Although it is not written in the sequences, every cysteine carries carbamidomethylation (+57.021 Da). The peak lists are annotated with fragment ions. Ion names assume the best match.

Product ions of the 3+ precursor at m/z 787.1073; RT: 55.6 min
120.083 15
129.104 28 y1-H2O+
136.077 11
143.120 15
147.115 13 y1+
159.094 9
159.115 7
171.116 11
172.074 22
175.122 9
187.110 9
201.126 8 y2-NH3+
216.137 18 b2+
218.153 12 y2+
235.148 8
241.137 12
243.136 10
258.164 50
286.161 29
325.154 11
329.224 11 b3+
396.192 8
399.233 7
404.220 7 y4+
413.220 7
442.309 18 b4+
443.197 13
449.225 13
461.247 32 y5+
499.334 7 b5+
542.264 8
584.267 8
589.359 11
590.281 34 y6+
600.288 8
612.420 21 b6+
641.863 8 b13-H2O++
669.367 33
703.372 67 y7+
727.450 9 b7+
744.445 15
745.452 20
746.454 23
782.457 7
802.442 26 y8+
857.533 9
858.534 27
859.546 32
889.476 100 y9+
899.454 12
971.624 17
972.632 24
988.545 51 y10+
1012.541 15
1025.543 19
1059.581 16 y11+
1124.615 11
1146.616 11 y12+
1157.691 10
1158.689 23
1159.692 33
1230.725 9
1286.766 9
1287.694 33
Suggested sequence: SKIIGIDLGTTNSAVSVLEGGEAK
Conf.: very high, 99%
Alternatives: none
Modifications: none | Calculated monoisotopic mass: 2358.2642 Da | Matched intensity: 42% | Protein match: Chaperone protein DnaK (dnaK, A0A1D2KP24) | Position in protein: 2-25 | Taxon: Brochothrix thermosphacta | Observed mass: 2358.300 Da | Stretches of unproven order: S1-K2, L8-N12, G21-E22

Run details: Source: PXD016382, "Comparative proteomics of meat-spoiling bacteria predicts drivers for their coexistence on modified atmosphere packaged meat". Experimental condition: material: bacterial cells; medium: meat simulation medium; time: exponential growth phase. Protease used: trypsin. For these measurements the instrument was Q Exactive HF-X and fragmentation was done by HCD.